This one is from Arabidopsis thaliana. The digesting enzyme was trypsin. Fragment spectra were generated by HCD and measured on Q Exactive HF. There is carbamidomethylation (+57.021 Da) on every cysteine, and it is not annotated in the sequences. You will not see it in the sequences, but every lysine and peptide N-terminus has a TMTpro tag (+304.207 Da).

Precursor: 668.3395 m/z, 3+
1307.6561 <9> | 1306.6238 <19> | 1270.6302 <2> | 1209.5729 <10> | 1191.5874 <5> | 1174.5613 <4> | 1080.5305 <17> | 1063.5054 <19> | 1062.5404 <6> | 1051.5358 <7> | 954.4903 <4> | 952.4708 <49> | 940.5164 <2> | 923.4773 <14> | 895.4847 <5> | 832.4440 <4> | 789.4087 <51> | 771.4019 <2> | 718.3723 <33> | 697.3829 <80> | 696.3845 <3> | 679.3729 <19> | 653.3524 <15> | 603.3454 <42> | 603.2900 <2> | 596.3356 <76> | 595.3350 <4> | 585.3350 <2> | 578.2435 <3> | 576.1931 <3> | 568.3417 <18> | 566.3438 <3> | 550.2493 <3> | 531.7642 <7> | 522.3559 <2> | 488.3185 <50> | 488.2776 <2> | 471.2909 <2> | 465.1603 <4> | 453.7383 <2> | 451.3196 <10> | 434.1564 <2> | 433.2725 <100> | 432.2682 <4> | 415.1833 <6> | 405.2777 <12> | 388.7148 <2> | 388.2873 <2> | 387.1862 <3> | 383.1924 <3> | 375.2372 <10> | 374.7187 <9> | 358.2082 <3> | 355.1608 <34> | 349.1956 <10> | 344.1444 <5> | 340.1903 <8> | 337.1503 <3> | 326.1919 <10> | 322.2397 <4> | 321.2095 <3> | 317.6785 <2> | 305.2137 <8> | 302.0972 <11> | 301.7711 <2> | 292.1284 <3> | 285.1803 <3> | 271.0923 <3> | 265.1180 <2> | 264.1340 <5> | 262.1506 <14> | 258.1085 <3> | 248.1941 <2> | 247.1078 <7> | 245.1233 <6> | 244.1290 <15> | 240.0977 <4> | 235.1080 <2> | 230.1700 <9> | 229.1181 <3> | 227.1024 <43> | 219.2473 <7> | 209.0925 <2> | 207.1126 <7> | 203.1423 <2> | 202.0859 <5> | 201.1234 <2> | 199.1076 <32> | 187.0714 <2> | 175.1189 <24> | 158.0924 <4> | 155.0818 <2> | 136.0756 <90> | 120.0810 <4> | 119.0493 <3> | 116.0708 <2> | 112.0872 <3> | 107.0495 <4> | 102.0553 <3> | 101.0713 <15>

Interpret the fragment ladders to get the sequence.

With m/z 668.3395 and charge 3+, the precursor has a neutral mass of 2001.997 Da.

y series, reading in from the C-terminus, initial value water plus a proton (19.018):
y1 175.1189: +156.1011 = R
y2 262.1506: +87.0317 = S
y3 375.2372: +113.0866 = L/I
y4 488.3185: +113.0813 = L/I
y5 603.3454: +115.0269 = D
y6 718.3723: +115.0269 = D
y7 789.4087: +71.0364 = A
y8 952.4708: +163.0621 = Y
y9 1080.5305: +128.0597 = Q
y10 1209.5729: +129.0424 = E
y11 1306.6238: +97.0509 = P
Gap from the last y ion to MH+: 696.38 = a stretch of undetermined residues

Starting from a proton (1.007), the b series reads from the N-terminus:
b1 433.2725: +432.2652 = Q with the terminal +304.21
b2 596.3356: +163.0631 = Y
b3 697.3829: +101.0473 = T
b5 923.4773: +226.0944 = maybe E + P; order not shown
b6 1051.5358: +128.0585 = Q

Answer: the peptide is QYTPEQYADDLISR, with calculated mass 2001.997 Da. Telling L from I takes more than these masses.

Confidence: very high, 99%
Assigned peaks: 101.0713: immonium Q, 102.0553: immonium E, 112.0872: immonium R-NH3, 136.0756: immonium Y, 158.0924: y(1)-NH3, 175.1189: y(1), 187.0714: internal AD, 199.1076: internal TP, 201.1234: internal IS, 207.1126: internal YA-CO, 209.0925: internal PE-H2O, 227.1024: internal PE, 229.1181: internal DL, 235.1080: internal YA, 240.0977: internal EQ-H2O, 245.1233: y(2)-NH3, 247.1078: internal YT-H2O, 258.1085: internal EQ, 262.1506: y(2), 264.1340: internal QY-CO, 265.1180: internal YT, 292.1284: internal QY, 302.0972: internal ADD, 305.2137: intact tag, 337.1503: internal PEQ-H2O, 344.1444: internal DDL, 355.1608: internal PEQ, 358.2082: y(3)-NH3, 375.2372: y(3), 405.2777: a(1), 415.1833: internal ADDL, 433.2725: b(1), 465.1603: internal YADD, 471.2909: y(4)-NH3, 488.3185: y(4), 531.7642: y(9)-H2O++, 568.3417: a(2), 585.3350: y(5)-H2O, 596.3356: b(2), 603.3454: y(5), 679.3729: b(3)-H2O, 697.3829: b(3), 718.3723: y(6), 771.4019: y(7)-H2O, 789.4087: y(7), 895.4847: a(5), 923.4773: b(5), 952.4708: y(8), 1051.5358: b(6), 1063.5054: y(9)-NH3, 1080.5305: y(9), 1209.5729: y(10), 1306.6238: y(11)